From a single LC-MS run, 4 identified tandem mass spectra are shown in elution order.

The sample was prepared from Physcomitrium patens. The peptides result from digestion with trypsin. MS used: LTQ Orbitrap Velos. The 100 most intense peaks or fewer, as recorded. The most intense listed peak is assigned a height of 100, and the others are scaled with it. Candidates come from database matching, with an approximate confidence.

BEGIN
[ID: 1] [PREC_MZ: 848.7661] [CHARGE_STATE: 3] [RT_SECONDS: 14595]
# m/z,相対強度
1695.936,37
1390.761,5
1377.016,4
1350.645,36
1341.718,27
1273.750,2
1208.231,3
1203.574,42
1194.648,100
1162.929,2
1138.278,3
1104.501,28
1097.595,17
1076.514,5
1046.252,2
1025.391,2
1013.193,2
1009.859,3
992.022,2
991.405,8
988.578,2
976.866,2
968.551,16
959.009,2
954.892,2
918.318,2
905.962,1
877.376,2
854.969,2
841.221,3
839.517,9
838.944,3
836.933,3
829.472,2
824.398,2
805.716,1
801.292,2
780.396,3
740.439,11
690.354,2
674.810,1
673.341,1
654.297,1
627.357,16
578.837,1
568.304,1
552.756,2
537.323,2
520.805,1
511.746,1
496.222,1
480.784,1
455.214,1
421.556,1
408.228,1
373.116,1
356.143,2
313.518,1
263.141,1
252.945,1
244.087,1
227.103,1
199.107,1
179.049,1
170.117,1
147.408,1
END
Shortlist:
* AAQDQPHENLVFPEEVLPRGNAL (prob. 0.90)
Peak labels:
627.36,y6
740.44,y7
839.52,y8
968.55,y9
1097.60,y10
1194.65,y11
1341.72,y12
877.38,b8
1104.50,b10
552.76,b10++
1203.57,b11
1350.65,b12
1076.51,a10
199.11,int PE-CO
227.10,int PE
356.14,int PEE
455.21,int PEEV
690.35,int PHENLV

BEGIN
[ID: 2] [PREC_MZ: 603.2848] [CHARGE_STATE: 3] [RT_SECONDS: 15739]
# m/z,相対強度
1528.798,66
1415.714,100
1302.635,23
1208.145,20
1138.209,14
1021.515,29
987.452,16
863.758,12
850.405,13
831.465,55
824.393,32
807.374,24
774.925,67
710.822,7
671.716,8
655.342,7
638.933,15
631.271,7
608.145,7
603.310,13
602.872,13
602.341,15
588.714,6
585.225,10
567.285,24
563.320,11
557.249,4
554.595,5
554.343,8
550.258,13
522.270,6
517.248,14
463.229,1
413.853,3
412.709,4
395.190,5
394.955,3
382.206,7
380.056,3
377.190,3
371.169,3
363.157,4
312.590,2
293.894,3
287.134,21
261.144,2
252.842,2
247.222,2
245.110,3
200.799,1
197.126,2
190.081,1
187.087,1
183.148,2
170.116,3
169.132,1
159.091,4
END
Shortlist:
* PVANNAWAYATNFTPGN (prob. 0.90)
Peak labels:
190.08,y2
287.13,y3
197.13,b2
382.21,b4
567.29,b6
824.39,b8
987.45,b9
631.27,y6-H2O
550.26,b6-NH3
807.37,b8-NH3
169.13,a2
159.09,imm. W

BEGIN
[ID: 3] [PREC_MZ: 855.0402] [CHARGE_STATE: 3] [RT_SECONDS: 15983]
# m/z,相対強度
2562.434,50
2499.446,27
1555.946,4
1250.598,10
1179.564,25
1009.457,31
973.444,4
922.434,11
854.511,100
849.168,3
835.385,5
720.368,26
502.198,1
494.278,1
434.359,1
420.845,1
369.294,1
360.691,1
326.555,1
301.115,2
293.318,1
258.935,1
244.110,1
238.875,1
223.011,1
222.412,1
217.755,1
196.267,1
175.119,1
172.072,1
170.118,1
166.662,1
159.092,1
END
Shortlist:
* NGEFAGDYGWDTAGLSSDPETFAR (prob. 0.90)
Peak labels:
175.12,y1
494.28,y4
720.37,y6
360.69,y6++
835.39,y7
922.43,y8
1009.46,y9
1179.56,y11
1250.60,y12
172.07,b2
301.12,b3
502.20,b5-NH3
244.11,int GW
159.09,imm. W

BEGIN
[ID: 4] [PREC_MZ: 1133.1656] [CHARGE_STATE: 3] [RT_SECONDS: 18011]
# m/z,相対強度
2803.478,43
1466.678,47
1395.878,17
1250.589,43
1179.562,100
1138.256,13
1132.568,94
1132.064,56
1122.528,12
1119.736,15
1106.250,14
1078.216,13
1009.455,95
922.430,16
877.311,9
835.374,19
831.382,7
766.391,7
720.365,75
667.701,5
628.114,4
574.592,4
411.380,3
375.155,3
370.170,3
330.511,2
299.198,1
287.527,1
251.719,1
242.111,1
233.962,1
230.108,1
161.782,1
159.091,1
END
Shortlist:
* SGETPSYLNGEFAGDYGWDTAGLSSDPETFAR (prob. 0.90)
Peak labels:
720.37,y6
922.43,y8
1009.46,y9
1122.53,y10
1179.56,y11
1250.59,y12
1466.68,y14
375.16,b4
835.37,b8
159.09,imm. W